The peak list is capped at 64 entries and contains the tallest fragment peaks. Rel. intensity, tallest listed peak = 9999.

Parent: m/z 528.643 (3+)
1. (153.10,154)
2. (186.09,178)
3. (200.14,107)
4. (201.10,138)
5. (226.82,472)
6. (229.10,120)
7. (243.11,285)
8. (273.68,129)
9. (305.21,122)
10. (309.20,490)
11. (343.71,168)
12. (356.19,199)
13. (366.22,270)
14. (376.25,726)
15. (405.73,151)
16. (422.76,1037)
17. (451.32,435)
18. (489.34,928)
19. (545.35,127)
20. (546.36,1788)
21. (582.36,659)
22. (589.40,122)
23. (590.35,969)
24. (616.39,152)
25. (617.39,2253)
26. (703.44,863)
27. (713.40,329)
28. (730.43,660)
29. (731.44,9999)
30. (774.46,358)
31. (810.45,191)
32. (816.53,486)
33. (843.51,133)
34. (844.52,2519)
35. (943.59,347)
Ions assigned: 451.32 y1 +K[TMTpro] | 582.36 y2 +M | 713.40 y3 +M | 810.45 y4 +P | 405.73 y4(2+) | 376.25 b1 +[TMTpro]-A | 590.35 b3 +VD | 703.44 b4 +L | 774.46 b5 +A | 305.21 cleaved tag
Peptide call: [TMTpro]-AVDLAPMMK[TMTpro]
Posterior probability: 99%
Explained intensity: 17%
Cleavages seen: 7 of 8
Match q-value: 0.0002

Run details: Origin (species): Bdellovibrio bacteriovorus HD100. Sample details: strain: HD100 and K-12 MG1655; material: cell pellet; genotype: wild type; medium: Ca/HEPES buffer. Digestion enzyme: trypsin. The measurements were made on Orbitrap Fusion Lumos.